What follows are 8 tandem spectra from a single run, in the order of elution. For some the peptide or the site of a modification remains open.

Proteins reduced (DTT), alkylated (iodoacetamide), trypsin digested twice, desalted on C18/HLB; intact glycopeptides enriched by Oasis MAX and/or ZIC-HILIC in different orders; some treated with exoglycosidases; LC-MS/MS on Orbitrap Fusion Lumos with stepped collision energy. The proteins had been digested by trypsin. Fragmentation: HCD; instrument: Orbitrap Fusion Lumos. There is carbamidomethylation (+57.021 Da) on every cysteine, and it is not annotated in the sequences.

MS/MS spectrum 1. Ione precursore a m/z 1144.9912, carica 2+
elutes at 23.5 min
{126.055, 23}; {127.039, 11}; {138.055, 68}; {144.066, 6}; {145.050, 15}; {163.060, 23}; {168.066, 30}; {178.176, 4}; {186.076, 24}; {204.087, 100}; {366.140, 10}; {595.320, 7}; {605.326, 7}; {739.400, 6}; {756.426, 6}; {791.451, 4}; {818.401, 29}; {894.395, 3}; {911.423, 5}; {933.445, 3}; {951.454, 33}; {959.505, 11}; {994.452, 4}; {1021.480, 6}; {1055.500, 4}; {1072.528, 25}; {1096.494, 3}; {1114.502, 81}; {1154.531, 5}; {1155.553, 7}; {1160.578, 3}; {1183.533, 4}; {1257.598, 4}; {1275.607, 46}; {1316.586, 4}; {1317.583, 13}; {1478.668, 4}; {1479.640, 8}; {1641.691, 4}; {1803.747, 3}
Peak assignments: nothing assigned
What it could be: unknown
Measured neutral mass: 2287.968 Da

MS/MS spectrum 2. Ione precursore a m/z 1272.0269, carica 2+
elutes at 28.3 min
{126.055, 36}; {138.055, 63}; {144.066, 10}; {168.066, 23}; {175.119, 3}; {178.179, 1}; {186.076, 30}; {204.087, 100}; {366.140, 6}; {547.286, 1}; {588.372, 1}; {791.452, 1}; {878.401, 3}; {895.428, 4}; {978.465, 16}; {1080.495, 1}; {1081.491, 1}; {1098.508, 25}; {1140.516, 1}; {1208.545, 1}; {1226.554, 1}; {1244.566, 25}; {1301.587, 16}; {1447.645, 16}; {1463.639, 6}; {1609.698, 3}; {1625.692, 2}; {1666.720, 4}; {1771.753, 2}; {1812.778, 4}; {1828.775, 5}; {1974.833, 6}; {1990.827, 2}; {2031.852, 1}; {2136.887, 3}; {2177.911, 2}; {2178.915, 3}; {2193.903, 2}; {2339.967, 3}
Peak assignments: {"HexNAc fragment oxonium": 138.06, "HexNAc fragment oxonium": 144.07, "HexNAc-2H2O oxonium": 168.07, "y1": 175.12, "HexNAc-H2O oxonium": 186.08, "HexNAc oxonium": 204.09, "HexHexNAc oxonium": 366.14, "y5": 547.29, "Y0": 895.43, "Y1": 1098.51, "Y1+Fuc": 1244.57, "Y2": 1301.59, "Y2+Fuc": 1447.65, "Y3": 1463.64, "Y4": 1625.69}
What it could be:
1) SFN[+1647.6132]ATAER: 90%
Elemental formula: C101H163N17O58
Backbone bonds with an ion: 2 of 7
Measured neutral mass: 2542.039 Da
Order taken from the database: S1-N3, A4-E7

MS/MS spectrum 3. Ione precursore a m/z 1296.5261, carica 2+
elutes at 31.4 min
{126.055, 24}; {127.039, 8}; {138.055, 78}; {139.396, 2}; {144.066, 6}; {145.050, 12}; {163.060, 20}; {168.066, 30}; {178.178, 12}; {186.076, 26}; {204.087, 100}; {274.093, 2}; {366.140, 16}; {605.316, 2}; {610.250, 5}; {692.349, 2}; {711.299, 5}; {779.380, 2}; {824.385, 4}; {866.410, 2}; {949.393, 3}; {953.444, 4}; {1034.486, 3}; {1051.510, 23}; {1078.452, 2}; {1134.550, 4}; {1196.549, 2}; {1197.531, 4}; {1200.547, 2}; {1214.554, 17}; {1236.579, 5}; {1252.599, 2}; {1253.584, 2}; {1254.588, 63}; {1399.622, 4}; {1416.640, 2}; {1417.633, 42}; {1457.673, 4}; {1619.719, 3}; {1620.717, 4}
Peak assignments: {"HexNAc fragment oxonium": 138.06, "HexNAc fragment oxonium": 144.07, "HexNAc-2H2O oxonium": 168.07, "HexNAc-H2O oxonium": 186.08, "HexNAc oxonium": 204.09, "HexHexNAc oxonium": 366.14, "y5": 610.25, "y6": 711.30, "y7": 824.39, "Y0": 1051.51, "Y1": 1254.59, "Y2": 1457.67, "Y3": 1619.72, "Y3 M+1": 1620.72}
What it could be:
1) LNITCESSK plus an N-glycan near 1541 Da; its composition is open: 90%
Measured neutral mass: 2591.038 Da

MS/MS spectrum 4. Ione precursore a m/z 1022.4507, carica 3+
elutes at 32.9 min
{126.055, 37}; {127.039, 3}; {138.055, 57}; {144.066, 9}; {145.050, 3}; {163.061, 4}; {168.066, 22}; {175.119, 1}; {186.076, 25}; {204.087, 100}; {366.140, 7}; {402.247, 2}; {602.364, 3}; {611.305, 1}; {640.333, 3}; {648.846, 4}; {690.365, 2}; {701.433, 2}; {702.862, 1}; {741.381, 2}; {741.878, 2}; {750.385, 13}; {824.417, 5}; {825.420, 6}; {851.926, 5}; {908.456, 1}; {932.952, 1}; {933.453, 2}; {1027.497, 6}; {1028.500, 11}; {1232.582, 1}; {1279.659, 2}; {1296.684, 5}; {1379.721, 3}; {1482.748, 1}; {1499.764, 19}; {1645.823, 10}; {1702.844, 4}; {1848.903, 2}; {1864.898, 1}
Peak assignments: {"HexNAc fragment oxonium": 138.06, "HexNAc fragment oxonium": 144.07, "HexNAc-2H2O oxonium": 168.07, "y1": 175.12, "HexNAc-H2O oxonium": 186.08, "HexNAc oxonium": 204.09, "HexHexNAc oxonium": 366.14, "y3": 402.25, "y5": 602.36, "Y0(2+)": 648.85, "y6": 701.43, "Y1(2+)": 750.39, "Y2(2+)": 851.93, "Y3(2+)": 932.95, "Y3(2+) M+1": 933.45, "Y0": 1296.68, "Y1": 1499.76, "Y1+Fuc": 1645.82, "Y2": 1702.84, "Y2+Fuc": 1848.90, "Y3": 1864.90}
What it could be:
1) WTGHN[+1768.6395]VTVVQR: 90%
Elemental formula: C125H201N23O65
Backbone bonds with an ion: 4 of 10
Measured neutral mass: 3064.330 Da
Order taken from the database: W1-N5, T7-V8, V9-Q10

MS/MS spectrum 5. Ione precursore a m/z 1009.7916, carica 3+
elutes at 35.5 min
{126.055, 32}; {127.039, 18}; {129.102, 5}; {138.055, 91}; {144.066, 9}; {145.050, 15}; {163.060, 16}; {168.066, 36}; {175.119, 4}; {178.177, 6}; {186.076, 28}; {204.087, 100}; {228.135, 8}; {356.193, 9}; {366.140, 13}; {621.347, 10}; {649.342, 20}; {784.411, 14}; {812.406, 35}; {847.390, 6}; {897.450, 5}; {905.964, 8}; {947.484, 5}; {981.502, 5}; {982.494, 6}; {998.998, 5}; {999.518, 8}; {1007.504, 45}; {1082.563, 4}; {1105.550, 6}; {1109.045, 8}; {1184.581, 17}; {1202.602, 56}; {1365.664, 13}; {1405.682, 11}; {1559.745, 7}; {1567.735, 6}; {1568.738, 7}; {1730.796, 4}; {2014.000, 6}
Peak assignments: {"HexNAc fragment oxonium": 138.06, "HexNAc fragment oxonium": 144.07, "HexNAc-2H2O oxonium": 168.07, "y1": 175.12, "HexNAc-H2O oxonium": 186.08, "HexNAc oxonium": 204.09, "b2": 228.14, "b3": 356.19, "HexHexNAc oxonium": 366.14, "a6": 621.35, "b6": 649.34, "a7": 784.41, "b7": 812.41, "Y0(2+)": 905.96, "y10-NH3": 982.49, "y10": 999.52, "Y1(2+)": 1007.50, "Y2(2+)": 1109.05, "b13": 1365.66, "Y1": 2014.00}
What it could be:
1) VQQVGHYPPAN[+1216.4229]SSLASR: 90%
Elemental formula: C124H199N27O60
Backbone bonds with an ion: 6 of 16
From protein: Transmembrane protein 132A (Tmem132a, Q922P8)
Location: 57-73
Taxon: Mus musculus
Measured neutral mass: 3026.353 Da
Order taken from the database: V1-Q2, V4-H6, P8-S13, L14-S16

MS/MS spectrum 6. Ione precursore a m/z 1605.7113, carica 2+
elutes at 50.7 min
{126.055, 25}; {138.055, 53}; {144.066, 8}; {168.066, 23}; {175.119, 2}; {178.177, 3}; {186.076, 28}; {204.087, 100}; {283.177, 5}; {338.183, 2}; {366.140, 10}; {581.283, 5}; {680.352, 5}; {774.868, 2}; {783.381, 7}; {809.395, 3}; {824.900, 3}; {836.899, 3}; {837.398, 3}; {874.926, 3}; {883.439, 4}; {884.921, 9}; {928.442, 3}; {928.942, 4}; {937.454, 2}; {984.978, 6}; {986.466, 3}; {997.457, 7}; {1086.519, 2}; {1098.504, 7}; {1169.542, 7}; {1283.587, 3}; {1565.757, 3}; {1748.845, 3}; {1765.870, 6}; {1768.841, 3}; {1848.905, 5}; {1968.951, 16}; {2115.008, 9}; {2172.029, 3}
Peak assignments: {"HexNAc fragment oxonium": 138.06, "HexNAc fragment oxonium": 144.07, "HexNAc-2H2O oxonium": 168.07, "y1": 175.12, "HexNAc-H2O oxonium": 186.08, "HexNAc oxonium": 204.09, "int(PGK)": 283.18, "y2": 338.18, "HexHexNAc oxonium": 366.14, "y4": 581.28, "y5": 680.35, "y14-NH3(2+)": 774.87, "y14(2+)": 783.38, "y6": 809.40, "Y0(2+)": 883.44, "Y1(2+)": 984.98, "y8": 997.46, "b11": 1086.52, "y9": 1098.50, "y10": 1169.54, "y11": 1283.59, "y14": 1565.76, "Y0": 1765.87, "Y1": 1968.95, "Y1+Fuc": 2115.01, "Y2": 2172.03}
What it could be:
1) ISPGKN[+1444.5339]ATGMEVGWYR: 90%
Elemental formula: C134H212N26O62S
Backbone bonds with an ion: 10 of 15
Measured neutral mass: 3209.408 Da
Order taken from the database: I1-S2, P3-K5, G9-M10, G13-W14

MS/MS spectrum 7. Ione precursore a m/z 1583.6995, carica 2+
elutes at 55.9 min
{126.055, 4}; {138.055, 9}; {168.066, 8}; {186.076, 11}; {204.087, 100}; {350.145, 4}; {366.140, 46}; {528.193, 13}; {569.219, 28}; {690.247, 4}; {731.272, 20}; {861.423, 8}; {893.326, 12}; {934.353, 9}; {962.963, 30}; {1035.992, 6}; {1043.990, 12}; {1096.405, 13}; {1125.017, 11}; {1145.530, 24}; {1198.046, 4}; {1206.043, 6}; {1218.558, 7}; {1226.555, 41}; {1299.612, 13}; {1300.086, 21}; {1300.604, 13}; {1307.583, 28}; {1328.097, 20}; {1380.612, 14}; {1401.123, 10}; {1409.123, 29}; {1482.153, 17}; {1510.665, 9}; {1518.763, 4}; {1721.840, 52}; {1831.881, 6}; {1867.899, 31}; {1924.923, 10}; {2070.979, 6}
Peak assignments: nothing assigned
What it could be: no reliable match
Measured neutral mass: 3165.384 Da

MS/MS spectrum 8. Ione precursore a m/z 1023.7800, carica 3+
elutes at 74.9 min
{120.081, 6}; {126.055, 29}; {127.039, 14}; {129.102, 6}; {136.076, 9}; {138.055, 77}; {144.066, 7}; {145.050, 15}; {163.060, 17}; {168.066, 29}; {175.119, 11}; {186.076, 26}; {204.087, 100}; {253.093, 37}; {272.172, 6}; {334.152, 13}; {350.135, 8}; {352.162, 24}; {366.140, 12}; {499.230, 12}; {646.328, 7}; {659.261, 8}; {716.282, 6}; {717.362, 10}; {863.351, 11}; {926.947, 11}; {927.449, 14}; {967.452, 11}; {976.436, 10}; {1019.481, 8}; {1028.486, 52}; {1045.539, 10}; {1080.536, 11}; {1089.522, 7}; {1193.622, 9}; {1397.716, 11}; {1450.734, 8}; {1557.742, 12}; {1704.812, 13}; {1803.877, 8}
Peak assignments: {"imm F": 120.08, "HexNAc fragment oxonium": 138.06, "HexNAc fragment oxonium": 144.07, "HexNAc-2H2O oxonium": 168.07, "y1": 175.12, "HexNAc-H2O oxonium": 186.08, "HexNAc oxonium": 204.09, "b2": 253.09, "b3-H2O": 334.15, "b3": 352.16, "HexHexNAc oxonium": 366.14, "b4": 499.23, "b5": 659.26, "b6": 716.28, "b7": 863.35, "Y0(2+)": 926.95, "Y0(2+) M+1": 927.45, "b8": 976.44, "Y1(2+)": 1028.49, "b9": 1089.52}
What it could be:
1) HDVFCGFLLCTN[+1216.4229]LTR: 90%
Elemental formula: C127H201N25O58S2
Backbone bonds with an ion: 9 of 14
Measured neutral mass: 3068.318 Da
Order taken from the database: H1-D2, C10-T14